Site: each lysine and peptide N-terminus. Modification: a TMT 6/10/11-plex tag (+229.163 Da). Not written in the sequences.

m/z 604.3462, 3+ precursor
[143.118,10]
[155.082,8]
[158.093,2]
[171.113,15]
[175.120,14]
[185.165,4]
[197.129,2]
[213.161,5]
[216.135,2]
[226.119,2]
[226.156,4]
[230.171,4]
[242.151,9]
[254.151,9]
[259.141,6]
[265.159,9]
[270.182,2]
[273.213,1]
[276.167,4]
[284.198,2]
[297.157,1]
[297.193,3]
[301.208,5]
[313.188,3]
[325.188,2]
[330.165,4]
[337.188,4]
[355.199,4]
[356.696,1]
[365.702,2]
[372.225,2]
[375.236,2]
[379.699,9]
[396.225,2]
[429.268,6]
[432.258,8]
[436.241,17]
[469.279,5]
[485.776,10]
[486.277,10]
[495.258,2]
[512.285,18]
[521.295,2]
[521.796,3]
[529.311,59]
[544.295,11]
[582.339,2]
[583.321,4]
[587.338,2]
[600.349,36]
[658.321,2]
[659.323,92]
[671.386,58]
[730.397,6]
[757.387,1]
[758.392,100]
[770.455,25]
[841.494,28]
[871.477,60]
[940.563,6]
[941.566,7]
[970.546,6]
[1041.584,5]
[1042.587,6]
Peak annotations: y1 = 175.120 | y2 = 276.167 | y3 = 375.236 | y4 = 432.258 | y5 = 529.311 | y5^2 = 265.159 | y6 = 600.349 | y7 = 671.386 | y8 = 770.455 | y9 = 841.494 | y10 = 940.563 | b1 = 301.208 | b2 = 429.268 | b3 = 544.295 | b4 = 659.323 | b5 = 758.392 | b6 = 871.477 | b7 = 970.546 | b8 = 1041.584 | y1-17 = 158.093 | y2-17 = 259.141 | y5-17 = 512.285 | y6-18 = 582.339 | y6-17 = 583.321 | a1 = 273.213 | a5 = 730.397 | internal-VA-28 = 143.118 | internal-PG = 155.082 | internal-VA = 171.113 | internal-VL-28 = 185.165 | internal-VL = 213.161 | internal-APG = 226.119 | internal-AVA = 242.151 | internal-PGV = 254.151 | internal-VAV = 270.182 | internal-LVA = 284.198 | internal-AAPG = 297.157 | internal-AVAA = 313.188 | internal-APGV = 325.188 | internal-PGVT = 355.199 | intact tag = 230.171 | y10 M+1 = 941.566 | b8 M+1 = 1042.587
Plausible peptides: {"AQDDVLVAVAAPGVTR": "firm"}
Chemical formula: C76[13C]4H136N21[15N]O25 | Intensity explained: 88% | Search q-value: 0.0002

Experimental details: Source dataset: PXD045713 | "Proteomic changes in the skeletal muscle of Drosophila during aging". Species: Drosophila melanogaster. Experimental condition: run type: fraction series; strain: w1118; material: thorax (skeletal muscle), male; mixed conditions: age 1 week and 8 weeks; fraction: 12. The digest was prepared with trypsin. Note that the data were acquired on Orbitrap Fusion with HCD fragmentation.